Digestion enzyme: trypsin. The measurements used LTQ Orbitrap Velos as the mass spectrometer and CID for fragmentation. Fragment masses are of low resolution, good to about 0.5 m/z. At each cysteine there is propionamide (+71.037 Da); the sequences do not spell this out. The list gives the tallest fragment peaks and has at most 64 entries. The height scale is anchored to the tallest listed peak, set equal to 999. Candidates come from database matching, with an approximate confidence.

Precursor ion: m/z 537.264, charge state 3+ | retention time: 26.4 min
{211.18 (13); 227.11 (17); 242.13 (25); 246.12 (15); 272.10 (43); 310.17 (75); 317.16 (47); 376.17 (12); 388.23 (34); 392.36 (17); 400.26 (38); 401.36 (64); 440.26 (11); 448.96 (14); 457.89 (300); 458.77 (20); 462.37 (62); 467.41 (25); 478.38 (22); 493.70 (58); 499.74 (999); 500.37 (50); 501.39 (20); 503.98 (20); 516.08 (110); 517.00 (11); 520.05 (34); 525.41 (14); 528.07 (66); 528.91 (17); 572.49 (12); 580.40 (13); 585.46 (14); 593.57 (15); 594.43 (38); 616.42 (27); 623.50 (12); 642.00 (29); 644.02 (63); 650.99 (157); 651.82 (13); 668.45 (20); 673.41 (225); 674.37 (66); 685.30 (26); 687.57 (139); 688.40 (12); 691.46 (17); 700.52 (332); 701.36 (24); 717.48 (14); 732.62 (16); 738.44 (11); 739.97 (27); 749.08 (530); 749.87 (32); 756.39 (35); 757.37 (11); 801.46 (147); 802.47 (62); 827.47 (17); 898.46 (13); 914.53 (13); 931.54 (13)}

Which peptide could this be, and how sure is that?
IPLTM(+15.99)DGDKSPEYK, almost certain

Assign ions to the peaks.
m/z 310.17: y2
m/z 462.37: y8²⁺
m/z 499.74: y13³⁺
m/z 520.05: y9²⁺
m/z 644.02: y11²⁺
m/z 650.99: b12²⁺
m/z 687.57: b6
m/z 688.40: b6 M+1
m/z 700.52: y12²⁺
m/z 749.08: y13²⁺

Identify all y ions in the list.
y2, y8, y9, y11, y12 and y13.